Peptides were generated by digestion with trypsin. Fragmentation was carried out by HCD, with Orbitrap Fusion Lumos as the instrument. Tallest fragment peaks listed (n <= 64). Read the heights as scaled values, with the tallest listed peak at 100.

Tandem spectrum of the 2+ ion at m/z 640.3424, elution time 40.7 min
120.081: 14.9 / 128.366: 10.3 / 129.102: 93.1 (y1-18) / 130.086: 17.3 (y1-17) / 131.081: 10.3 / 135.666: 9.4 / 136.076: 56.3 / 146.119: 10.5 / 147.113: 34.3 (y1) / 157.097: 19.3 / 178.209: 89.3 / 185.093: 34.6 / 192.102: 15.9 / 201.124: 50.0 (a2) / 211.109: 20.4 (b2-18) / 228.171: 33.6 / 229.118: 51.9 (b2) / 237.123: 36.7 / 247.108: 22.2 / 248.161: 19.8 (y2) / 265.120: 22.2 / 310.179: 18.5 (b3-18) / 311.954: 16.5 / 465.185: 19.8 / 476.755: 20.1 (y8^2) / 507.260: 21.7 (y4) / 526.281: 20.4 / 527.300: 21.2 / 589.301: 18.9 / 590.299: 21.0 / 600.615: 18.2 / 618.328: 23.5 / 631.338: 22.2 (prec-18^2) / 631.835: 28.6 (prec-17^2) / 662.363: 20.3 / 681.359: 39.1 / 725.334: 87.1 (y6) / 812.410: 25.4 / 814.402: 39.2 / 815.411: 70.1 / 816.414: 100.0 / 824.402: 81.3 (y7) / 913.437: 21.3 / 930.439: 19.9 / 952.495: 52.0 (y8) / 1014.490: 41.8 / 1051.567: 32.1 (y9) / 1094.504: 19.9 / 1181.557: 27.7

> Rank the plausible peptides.
EVVKVSMMQTK, probability 99%

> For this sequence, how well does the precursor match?
Error +2.1 ppm vs. calculated m/z 640.3411.

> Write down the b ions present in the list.
b2.